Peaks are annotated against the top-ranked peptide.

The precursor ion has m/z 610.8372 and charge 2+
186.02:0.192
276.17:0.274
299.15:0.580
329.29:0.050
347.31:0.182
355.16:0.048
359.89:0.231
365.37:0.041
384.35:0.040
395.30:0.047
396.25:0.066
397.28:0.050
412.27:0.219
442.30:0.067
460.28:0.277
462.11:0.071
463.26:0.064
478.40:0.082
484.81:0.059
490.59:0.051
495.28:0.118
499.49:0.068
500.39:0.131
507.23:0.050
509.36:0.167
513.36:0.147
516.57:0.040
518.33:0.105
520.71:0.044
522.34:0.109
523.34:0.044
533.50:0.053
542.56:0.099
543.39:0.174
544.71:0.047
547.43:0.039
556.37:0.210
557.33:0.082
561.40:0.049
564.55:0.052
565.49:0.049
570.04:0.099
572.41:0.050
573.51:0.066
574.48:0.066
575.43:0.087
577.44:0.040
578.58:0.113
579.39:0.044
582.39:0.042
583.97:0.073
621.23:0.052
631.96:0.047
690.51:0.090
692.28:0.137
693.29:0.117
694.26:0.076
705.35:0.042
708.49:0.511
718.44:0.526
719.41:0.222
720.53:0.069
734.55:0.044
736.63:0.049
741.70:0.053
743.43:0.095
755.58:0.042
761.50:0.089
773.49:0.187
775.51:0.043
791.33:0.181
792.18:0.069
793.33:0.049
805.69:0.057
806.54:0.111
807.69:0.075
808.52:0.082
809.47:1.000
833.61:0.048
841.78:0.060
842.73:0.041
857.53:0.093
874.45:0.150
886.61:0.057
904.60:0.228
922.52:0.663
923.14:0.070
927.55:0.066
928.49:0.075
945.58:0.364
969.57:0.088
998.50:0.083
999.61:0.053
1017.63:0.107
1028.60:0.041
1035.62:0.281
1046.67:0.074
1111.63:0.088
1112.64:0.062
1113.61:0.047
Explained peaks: 276.17 = y2 | 347.31 = y3 | 460.28 = y4 | 708.49 = y6 | 809.47 = y7 | 922.52 = y8 | 1035.62 = y9 | 518.33 = y9^2+ | 186.02 = b2 | 299.15 = b3 | 412.27 = b4 | 513.36 = b5 | 761.50 = b7 | 874.45 = b8 | 945.58 = b9 | 1046.67 = b10 | 329.29 = y3-H2O | 442.30 = y4-H2O | 1017.63 = y9-H2O | 495.28 = b5-H2O | 743.43 = b7-H2O | 927.55 = b9-H2O | 1028.60 = b10-H2O | 384.35 = a4
Possible peptides:
1. [+57.0215]-GAILTTM[+15.9949]LATR (more likely than not, 70%)
2. other (less likely, 30%)
Measured neutral mass: 1219.660 Da

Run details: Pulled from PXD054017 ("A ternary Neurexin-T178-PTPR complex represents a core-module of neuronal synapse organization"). The study covers Mus musculus and Rattus norvegicus. Conditions of this sample: material: brain membrane fraction; treatment: affinity purification with anti-NRX1A; method: Orbitrap Elite, CID top10. Proteins were digested with trypsin. Fragments were measured at unit resolution, so match them within 0.5 m/z.